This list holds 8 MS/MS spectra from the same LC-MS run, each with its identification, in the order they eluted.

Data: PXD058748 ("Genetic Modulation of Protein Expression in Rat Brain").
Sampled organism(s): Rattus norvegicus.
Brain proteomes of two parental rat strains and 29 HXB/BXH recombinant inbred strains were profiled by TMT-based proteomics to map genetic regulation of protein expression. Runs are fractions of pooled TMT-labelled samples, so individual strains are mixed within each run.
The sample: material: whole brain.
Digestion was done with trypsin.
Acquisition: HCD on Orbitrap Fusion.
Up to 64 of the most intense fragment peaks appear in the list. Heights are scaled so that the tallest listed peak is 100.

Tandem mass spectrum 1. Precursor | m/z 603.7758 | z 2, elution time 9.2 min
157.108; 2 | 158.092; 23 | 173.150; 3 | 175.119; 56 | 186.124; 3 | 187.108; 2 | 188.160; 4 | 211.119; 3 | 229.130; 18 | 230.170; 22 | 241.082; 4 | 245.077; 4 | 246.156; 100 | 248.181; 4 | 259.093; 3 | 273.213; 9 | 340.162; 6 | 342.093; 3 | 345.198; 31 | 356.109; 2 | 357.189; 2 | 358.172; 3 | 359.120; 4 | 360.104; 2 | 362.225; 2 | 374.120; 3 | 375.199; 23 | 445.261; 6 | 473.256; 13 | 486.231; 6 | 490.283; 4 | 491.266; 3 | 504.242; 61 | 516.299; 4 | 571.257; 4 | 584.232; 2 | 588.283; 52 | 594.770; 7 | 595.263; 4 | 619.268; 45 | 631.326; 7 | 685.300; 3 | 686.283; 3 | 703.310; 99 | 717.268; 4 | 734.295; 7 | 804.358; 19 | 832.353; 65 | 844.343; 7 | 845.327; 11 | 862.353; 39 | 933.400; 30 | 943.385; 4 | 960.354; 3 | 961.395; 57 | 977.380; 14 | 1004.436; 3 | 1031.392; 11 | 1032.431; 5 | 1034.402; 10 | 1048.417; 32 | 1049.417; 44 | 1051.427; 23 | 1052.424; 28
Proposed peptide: [TMT6plex]-DQDDEEAR
Confidence in the match: almost certain
Competing matches: none
Modifications: a TMT 6/10/11-plex tag on the N-terminus
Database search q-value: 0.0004
Protein match: Sodium/calcium exchanger 1 (Slc8a1, Q01728)
Observed mass: 1205.537 Da
Fragment annotation:
175.119,y1
246.156,y2
375.199,y3
504.242,y4
619.268,y5
734.295,y6
862.353,y7
345.198,b1
473.256,b2
588.283,b3
703.310,b4
832.353,b5
961.395,b6
1032.431,b7
157.108,y1-H2O
158.092,y1-NH3
229.130,y2-NH3
357.189,y3-H2O
358.172,y3-NH3
486.231,y4-H2O
717.268,y6-NH3
844.343,y7-H2O
845.327,y7-NH3
571.257,b3-NH3
685.300,b4-H2O
686.283,b4-NH3
943.385,b6-H2O
445.261,a2
804.358,a5
933.400,a6
1004.436,a7
594.770,precursor-H2O++
595.263,precursor-NH3++
241.082,EE-H2O internal
245.077,DE internal
259.093,EE internal
342.093,DDE-H2O internal
356.109,DEE-H2O internal
359.120,QDD internal
360.104,DDE internal
374.120,DEE internal
230.170,tag ion

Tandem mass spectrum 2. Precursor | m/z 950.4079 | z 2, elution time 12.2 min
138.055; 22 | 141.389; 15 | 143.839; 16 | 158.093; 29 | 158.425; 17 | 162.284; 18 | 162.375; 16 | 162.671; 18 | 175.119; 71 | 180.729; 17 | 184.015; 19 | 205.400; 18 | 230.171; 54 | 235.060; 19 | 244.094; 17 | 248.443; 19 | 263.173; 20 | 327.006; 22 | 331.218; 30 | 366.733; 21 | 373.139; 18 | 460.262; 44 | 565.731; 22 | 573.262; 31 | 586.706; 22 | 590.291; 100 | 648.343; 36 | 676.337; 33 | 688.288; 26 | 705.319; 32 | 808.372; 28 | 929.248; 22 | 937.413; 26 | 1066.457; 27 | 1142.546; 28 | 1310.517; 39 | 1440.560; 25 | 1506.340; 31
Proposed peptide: [TMT6plex]-TESEC[Carbamidomethyl]TEEDQTGER
Confidence in the match: almost certain
Competing matches: none
Modifications: a TMT 6/10/11-plex tag on the N-terminus and carbamidomethylation on C5
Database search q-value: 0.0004
Protein match: Rho guanine nucleotide exchange factor 25 (Arhgef25, Q6P720)
Observed mass: 1898.801 Da
Fragment annotation:
175.119,y1
590.291,y5
705.319,y6
1440.560,y12
331.218,b1
460.262,b2
676.337,b4
937.413,b6
1066.457,b7
1310.517,b9
158.093,y1-NH3
573.262,y5-NH3
688.288,y6-NH3
648.343,a4
244.094,DQ internal
230.171,tag ion

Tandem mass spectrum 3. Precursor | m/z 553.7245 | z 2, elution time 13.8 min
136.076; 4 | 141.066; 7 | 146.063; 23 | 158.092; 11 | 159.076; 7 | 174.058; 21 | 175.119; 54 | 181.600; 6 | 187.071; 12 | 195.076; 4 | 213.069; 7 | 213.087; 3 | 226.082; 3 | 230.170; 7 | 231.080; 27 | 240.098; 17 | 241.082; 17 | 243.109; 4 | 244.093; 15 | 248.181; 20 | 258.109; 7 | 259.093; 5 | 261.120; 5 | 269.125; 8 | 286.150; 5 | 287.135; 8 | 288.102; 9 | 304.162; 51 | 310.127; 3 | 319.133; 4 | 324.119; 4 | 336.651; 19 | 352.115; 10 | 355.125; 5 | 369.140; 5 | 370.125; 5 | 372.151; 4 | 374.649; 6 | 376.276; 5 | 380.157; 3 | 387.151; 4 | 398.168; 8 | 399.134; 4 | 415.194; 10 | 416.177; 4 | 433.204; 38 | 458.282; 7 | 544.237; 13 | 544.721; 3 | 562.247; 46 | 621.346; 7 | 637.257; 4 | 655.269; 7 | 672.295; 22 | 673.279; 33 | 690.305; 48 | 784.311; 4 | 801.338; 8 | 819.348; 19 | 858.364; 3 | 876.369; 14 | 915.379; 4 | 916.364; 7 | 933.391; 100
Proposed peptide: [Acetyl]-MGGEQEEER
Confidence in the match: almost certain
Competing matches: none
Modifications: acetylation on the N-terminus
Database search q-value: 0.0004
Protein match: Nuclear migration protein nudC (Nudc, Q63525)
Observed mass: 1105.434 Da
Fragment annotation:
175.119,y1
304.162,y2
433.204,y3
562.247,y4
690.305,y5
819.348,y6
876.369,y7
933.391,y8
174.058,b1
231.080,b2
288.102,b3
158.092,y1-NH3
286.150,y2-H2O
287.135,y2-NH3
415.194,y3-H2O
416.177,y3-NH3
544.237,y4-H2O
672.295,y5-H2O
673.279,y5-NH3
336.651,y5-H2O++
801.338,y6-H2O
858.364,y7-H2O
915.379,y8-H2O
916.364,y8-NH3
213.069,b2-H2O
399.134,b4-H2O
146.063,a1
544.721,precursor-H2O++
159.076,GE-CO internal
187.071,GE internal
226.082,GGE-H2O internal
240.098,EQ-H2O internal
241.082,EE-H2O internal
244.093,GGE internal
258.109,EQ internal
259.093,EE internal
369.140,EQE-H2O internal
372.151,GGEQ internal
387.151,EQE internal

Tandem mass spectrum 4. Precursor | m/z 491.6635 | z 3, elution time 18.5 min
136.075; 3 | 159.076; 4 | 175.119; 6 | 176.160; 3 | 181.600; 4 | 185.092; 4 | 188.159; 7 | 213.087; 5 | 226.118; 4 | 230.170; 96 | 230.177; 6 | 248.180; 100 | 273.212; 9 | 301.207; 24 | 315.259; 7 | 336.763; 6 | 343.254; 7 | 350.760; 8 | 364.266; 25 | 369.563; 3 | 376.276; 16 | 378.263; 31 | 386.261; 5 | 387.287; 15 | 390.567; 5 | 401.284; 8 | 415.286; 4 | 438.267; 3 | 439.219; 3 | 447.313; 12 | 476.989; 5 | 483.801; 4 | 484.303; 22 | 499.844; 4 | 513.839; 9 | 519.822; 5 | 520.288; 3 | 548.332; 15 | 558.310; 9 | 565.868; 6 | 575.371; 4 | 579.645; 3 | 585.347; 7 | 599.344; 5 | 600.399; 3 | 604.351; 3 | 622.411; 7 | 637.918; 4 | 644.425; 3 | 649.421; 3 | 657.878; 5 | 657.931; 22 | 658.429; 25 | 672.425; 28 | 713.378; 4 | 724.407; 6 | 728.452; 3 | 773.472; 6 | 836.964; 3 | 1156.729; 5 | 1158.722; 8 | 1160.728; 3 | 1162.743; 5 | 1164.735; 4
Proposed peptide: [TMT6plex]-LK[TMT6plex]TPQAK[TMT6plex]
Confidence in the match: almost certain
Competing matches: none
Modifications: a TMT 6/10/11-plex tag on the N-terminus, a TMT 6/10/11-plex tag on K2 and a TMT 6/10/11-plex tag on K7
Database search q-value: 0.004
Protein match: ATP synthase mitochondrial F1 complex assembly factor 2 (Atpaf2, A0ABK0LH14)
Observed mass: 1471.969 Da
Fragment annotation:
376.276,y1
447.313,y2
575.371,y3
672.425,y4
773.472,y5
565.868,y6++
343.254,b1
350.760,b2++
401.284,b3++
513.839,b5++
315.259,a1
230.170,tag ion

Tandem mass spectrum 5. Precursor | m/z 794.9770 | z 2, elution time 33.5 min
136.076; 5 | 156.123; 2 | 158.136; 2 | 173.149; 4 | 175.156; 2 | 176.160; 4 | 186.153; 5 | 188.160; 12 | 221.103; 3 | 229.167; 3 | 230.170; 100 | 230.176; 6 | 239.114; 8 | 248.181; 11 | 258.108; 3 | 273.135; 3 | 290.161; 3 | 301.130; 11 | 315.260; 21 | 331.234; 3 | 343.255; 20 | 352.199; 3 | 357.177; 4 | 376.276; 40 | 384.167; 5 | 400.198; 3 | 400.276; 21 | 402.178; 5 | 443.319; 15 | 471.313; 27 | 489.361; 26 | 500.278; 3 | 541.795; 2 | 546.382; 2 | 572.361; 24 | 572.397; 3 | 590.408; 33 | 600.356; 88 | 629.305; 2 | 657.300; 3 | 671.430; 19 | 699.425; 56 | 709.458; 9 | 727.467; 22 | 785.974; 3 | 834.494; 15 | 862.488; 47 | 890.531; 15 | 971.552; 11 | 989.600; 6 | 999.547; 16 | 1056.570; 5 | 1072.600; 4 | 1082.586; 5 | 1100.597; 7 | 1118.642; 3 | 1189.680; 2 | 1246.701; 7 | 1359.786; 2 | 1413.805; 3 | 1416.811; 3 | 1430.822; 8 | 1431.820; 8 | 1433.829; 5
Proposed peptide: [TMT6plex]-LGAEVYHTLK[TMT6plex]
Confidence in the match: almost certain
Competing matches: none
Modifications: a TMT 6/10/11-plex tag on the N-terminus and a TMT 6/10/11-plex tag on K10
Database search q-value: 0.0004
Protein match: Gamma-enolase (Eno2, P07323)
Observed mass: 1587.939 Da
Fragment annotation:
376.276,y1
489.361,y2
590.408,y3
727.467,y4
890.531,y5
989.600,y6
1118.642,y7
1189.680,y8
1246.701,y9
343.255,b1
400.276,b2
471.313,b3
600.356,b4
699.425,b5
862.488,b6
999.547,b7
500.278,b7++
1100.597,b8
572.397,y3-H2O
709.458,y4-H2O
1082.586,b8-H2O
541.795,b8-H2O++
315.260,a1
443.319,a3
572.361,a4
671.430,a5
834.494,a6
971.552,a7
1072.600,a8
785.974,precursor-H2O++
221.103,HT-H2O internal
239.114,HT internal
258.108,GAE internal
273.135,YH-CO internal
301.130,YH internal
352.199,HTL internal
357.177,GAEV internal
384.167,YHT-H2O internal
400.198,VYH internal
402.178,YHT internal
136.076,immonium Y
230.170,tag ion

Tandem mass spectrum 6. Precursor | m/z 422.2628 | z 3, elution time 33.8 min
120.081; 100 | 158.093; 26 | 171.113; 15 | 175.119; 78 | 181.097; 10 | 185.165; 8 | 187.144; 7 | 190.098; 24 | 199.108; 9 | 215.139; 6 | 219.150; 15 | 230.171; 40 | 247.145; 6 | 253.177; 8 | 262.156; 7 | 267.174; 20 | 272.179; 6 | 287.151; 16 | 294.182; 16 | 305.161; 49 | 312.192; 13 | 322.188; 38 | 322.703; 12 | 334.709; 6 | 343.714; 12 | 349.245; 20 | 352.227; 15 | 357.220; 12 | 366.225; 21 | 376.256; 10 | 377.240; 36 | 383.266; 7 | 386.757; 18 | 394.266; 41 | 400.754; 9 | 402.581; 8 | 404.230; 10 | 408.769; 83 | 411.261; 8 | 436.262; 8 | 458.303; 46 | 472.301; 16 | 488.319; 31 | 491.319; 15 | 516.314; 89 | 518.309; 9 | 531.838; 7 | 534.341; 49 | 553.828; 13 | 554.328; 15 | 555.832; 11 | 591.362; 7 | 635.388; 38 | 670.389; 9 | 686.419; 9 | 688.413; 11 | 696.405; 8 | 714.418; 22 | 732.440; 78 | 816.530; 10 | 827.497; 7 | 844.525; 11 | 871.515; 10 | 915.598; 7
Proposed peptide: [TMT6plex]-FRPTLVFR
Confidence in the match: almost certain
Competing matches: none
Modifications: a TMT 6/10/11-plex tag on the N-terminus
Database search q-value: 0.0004
Protein match: 4-aminobutyrate aminotransferase, mitochondrial (Abat, P50554)
Observed mass: 1263.767 Da
Fragment annotation:
175.119,y1
322.188,y2
534.341,y4
635.388,y5
732.440,y6
377.240,b1
267.174,b2++
366.225,b4++
844.525,b5
472.301,b6++
158.093,y1-NH3
305.161,y2-NH3
404.230,y3-NH3
871.515,y7-NH3
436.262,y7-NH3++
516.314,b2-NH3
714.418,b4-NH3
357.220,b4-H2O++
827.497,b5-NH3
349.245,a1
816.530,a5
171.113,PT-CO internal
181.097,PT-H2O internal
187.144,TL-CO internal
199.108,PT internal
215.139,TL internal
219.150,VF-CO internal
247.145,VF internal
294.182,PTL-H2O internal
312.192,PTL internal
411.261,PTLV internal
120.081,immonium F
230.171,tag ion

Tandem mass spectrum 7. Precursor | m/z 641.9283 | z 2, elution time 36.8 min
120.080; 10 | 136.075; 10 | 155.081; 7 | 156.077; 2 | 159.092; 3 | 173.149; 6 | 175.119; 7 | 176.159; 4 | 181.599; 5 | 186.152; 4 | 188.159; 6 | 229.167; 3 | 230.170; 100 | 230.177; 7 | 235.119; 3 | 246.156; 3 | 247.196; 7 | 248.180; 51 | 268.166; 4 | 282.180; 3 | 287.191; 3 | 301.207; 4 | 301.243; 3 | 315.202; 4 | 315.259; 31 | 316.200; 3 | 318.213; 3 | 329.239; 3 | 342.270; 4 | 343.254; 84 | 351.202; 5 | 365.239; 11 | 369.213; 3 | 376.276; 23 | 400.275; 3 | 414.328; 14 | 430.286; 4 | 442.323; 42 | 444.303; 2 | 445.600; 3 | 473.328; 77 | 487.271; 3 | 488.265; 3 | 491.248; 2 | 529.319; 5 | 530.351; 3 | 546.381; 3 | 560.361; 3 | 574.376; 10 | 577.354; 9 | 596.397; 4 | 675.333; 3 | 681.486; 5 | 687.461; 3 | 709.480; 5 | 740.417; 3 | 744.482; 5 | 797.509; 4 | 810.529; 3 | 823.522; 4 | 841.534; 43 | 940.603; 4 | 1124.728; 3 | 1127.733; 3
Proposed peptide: [TMT6plex]-LVPGLTPK[TMT6plex]
Confidence in the match: almost certain
Competing matches: none
Modifications: a TMT 6/10/11-plex tag on the N-terminus and a TMT 6/10/11-plex tag on K8
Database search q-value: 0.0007
Protein match: SANT and BTB domain regulator of class switch recombination (Sanbr, A1A5R8)
Observed mass: 1281.842 Da
Fragment annotation:
376.276,y1
473.328,y2
574.376,y3
687.461,y4
744.482,y5
841.534,y6
940.603,y7
343.254,b1
442.323,b2
596.397,b4
709.480,b5
810.529,b6
823.522,y6-H2O
315.259,a1
414.328,a2
681.486,a5
155.081,PG internal
268.166,PGL internal
369.213,PGLT internal
230.170,tag ion

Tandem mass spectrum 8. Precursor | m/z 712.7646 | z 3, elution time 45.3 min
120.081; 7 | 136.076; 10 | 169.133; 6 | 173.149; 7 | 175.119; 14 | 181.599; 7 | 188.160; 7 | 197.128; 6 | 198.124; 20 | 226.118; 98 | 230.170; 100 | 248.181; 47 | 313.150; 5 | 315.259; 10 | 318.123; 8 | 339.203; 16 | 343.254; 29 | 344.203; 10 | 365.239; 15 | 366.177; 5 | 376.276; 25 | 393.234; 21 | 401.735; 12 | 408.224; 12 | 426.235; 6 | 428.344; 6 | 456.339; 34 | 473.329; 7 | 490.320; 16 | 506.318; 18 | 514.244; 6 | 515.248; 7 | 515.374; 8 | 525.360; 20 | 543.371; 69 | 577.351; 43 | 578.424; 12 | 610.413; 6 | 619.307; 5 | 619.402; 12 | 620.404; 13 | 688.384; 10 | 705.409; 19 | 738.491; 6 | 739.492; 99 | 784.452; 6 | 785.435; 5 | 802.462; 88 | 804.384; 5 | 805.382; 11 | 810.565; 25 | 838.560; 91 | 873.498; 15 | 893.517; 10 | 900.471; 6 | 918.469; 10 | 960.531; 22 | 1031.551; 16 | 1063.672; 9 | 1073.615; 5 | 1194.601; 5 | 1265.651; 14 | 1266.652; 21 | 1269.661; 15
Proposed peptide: [TMT6plex]-LLSPVVPQISAPQSNK[TMT6plex]
Confidence in the match: almost certain
Competing matches: none
Modifications: a TMT 6/10/11-plex tag on the N-terminus and a TMT 6/10/11-plex tag on K16
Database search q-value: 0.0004
Protein match: Nuclear pore complex protein Nup93 (Nup93, Q66HC5)
Observed mass: 2135.272 Da
Fragment annotation:
376.276,y1
490.320,y2
577.351,y3
705.409,y4
802.462,y5
401.735,y5++
873.498,y6
960.531,y7
1073.615,y8
343.254,b1
456.339,b2
543.371,b3
739.492,b5
838.560,b6
1063.672,b8
688.384,y4-NH3
344.203,y4-H2O++
784.452,y5-H2O
785.435,y5-NH3
525.360,b3-H2O
315.259,a1
428.344,a2
515.374,a3
810.565,a6
169.133,PV-CO internal
197.128,PV internal
198.124,PQ-CO internal
226.118,PQ internal
313.150,PQS internal
339.203,PQI internal
426.235,PQIS internal
230.170,tag ion